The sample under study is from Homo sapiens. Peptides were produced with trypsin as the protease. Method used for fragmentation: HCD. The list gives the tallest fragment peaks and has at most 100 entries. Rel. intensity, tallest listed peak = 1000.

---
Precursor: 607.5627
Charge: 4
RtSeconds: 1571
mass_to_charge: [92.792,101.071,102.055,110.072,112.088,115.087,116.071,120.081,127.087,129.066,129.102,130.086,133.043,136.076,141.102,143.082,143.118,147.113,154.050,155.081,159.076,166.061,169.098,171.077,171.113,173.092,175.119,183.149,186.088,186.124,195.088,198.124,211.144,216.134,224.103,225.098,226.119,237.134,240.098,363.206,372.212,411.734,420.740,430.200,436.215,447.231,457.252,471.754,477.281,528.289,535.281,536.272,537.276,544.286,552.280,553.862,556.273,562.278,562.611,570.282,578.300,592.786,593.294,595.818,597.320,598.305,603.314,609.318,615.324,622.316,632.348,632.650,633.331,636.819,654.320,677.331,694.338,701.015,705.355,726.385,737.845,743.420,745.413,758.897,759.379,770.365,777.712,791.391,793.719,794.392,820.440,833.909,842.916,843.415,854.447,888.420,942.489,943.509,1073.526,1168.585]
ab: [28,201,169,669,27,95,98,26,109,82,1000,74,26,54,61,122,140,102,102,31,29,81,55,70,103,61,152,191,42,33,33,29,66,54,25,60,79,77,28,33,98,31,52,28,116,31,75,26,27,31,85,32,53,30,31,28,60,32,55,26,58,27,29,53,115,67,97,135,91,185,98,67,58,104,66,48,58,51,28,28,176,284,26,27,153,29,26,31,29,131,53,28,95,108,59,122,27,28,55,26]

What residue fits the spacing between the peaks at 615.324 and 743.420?
A difference of 128.096 is observed; it matches lysine (K), residue mass 128.095.

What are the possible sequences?
KRGDASKPLSDAQGKEHSVSSSR, probability 0.99

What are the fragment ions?
175.119 y1, 436.215 y4, 535.281 y5, 622.316 y6, 759.379 y7, 888.420 y8, 1073.526 y10, 537.276 y10++, 636.819 y12++, 694.338 y13++, 737.845 y14++, 794.392 y15++, 842.916 y16++, 562.278 y16+++, 457.252 b4, 528.289 b5, 615.324 b6, 743.420 b7, 372.212 b7++, 420.740 b8++, 477.281 b9++, 592.786 y11-NH3++, 833.909 y16-H2O++, 597.320 b6-H2O, 598.305 b6-NH3, 726.385 b7-NH3, 363.206 b7-H2O++, 411.734 b8-H2O++, 603.314 precursor-NH3++++, 101.071 immonium Q, 102.055 immonium E, 110.072 immonium H, 112.088 immonium R-NH3, 562.611 y16+++ 13C, 843.415 y16++ 13C

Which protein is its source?
Zinc finger protein 830 (ZNF830, Q96NB3), residues 176 to 198.

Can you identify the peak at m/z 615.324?
m/z 615.324 represents b6, namely the first 6 residues (KRGDAS), charge 1+.

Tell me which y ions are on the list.
y1, y4, y5, y6, y7, y8, y10, y12, y13, y14, y15 and y16.